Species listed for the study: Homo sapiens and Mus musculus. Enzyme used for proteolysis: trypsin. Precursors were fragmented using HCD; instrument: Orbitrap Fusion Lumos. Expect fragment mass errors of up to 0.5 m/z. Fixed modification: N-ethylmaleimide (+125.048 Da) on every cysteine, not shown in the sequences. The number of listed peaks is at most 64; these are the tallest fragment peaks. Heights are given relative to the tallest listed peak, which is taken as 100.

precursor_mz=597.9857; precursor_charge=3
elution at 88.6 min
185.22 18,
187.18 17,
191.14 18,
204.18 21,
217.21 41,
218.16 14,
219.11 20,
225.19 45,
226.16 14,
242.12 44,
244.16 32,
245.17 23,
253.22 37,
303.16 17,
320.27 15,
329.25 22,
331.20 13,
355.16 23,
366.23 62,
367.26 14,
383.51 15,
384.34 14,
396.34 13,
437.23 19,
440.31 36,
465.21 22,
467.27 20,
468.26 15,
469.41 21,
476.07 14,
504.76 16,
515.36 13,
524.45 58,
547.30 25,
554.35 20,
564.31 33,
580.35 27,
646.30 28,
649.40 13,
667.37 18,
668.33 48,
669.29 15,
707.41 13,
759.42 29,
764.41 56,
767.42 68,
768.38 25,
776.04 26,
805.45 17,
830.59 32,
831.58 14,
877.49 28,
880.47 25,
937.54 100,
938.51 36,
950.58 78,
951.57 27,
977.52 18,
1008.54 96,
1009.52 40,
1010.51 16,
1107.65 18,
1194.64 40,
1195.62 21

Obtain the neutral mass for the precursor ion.
1790.935 Da, where the mass equals 3 times (m/z − 1.00728).

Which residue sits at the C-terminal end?
Lysine (K)

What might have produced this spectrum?
LQGEGLSVAGIVCHVGK, 99%

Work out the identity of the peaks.
204.18,y2
242.12,b2
303.16,y3
440.31,y4
467.27,b5-H2O
469.41,y8^2+
580.35,b6-H2O
667.37,b7-H2O
668.33,y5
669.29,y5 isotope
767.42,y6
768.38,y6 isotope
776.04,y15^2+
880.47,y7
937.54,y8
938.51,y8 isotope
1008.54,y9
1009.52,y9 isotope
1107.65,y10
1194.64,y11
1195.62,y11 isotope

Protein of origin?
Dehydrogenase/reductase SDR family member 2, mitochondrial (DHRS2, Q13268, Homo sapiens), residues 80 to 96.

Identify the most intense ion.
m/z 937.54 is identified as y8, representing the last 8 residues (GIVCHVGK), charge 1+.